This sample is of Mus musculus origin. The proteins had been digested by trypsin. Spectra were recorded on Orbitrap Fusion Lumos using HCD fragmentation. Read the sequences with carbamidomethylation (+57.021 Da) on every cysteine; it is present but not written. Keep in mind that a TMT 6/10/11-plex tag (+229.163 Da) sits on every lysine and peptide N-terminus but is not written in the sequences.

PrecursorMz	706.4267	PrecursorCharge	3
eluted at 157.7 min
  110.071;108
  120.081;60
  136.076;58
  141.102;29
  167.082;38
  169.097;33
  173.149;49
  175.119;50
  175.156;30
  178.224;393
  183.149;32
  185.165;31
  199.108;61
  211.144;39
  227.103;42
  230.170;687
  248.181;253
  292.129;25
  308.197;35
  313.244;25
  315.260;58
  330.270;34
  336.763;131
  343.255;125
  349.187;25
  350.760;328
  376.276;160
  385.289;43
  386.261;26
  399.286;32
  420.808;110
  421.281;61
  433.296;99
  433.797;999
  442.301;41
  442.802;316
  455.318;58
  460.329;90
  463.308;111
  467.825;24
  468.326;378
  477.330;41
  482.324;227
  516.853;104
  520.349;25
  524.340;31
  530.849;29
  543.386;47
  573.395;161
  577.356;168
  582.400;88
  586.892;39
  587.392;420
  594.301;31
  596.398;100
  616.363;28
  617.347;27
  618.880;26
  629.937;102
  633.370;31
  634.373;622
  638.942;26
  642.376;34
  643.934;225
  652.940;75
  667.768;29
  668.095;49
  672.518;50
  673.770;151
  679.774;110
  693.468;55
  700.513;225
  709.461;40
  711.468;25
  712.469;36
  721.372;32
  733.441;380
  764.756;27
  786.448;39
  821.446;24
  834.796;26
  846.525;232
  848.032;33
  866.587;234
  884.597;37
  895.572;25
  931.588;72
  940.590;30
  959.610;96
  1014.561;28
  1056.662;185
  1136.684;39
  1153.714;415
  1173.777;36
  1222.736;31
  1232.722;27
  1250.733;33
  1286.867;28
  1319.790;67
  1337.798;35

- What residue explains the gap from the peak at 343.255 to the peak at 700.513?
  A residue mass of 357.258, that of lysine (K) with a TMT 6/10/11-plex tag, matches the observed gap of 357.258.

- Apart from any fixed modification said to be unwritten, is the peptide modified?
  Yes, modified as follows: phosphorylation on S4.

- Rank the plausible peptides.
  - IKPS[Phospho]PPLLVGNSK (confident, 99%)

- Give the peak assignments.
  internal-PL-28 (183.149), internal-PL (211.144), cleaved tag (230.170), internal-PPL (308.197), a1 (315.260), b1 (343.255), b2(2+) (350.760), y1 (376.276), b3(2+) (399.286), internal-PPLL (421.281), b4-98(2+) (433.797), internal-KP (455.318), y2 (463.308), b5-98(2+) (482.324), internal-PPLLV (520.349), b6-98(2+) (530.849), y3 (577.356), b7-98(2+) (587.392), y4-18 (616.363), y4-17 (617.347), y4 (634.373), b8-98(2+) (643.934), a2 (672.518), p-98(3+) (673.770), b9-98(2+) (693.468), b2 (700.513), y5 (733.441), y6 (846.525), b4-98 (866.587), y7 (959.610), y8 (1056.662), y9-17 (1136.684), y9 (1153.714), b7-98 (1173.777), y10-98 (1222.736), b8-98 (1286.867), y11-98 (1319.790)

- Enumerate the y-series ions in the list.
  y1, y2, y3, y4, y5, y6, y7, y8 and y9.

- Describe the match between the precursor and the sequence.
  Calculated m/z 706.4283 implies an error of -2.2 ppm.

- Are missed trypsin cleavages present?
  The peptide contains none.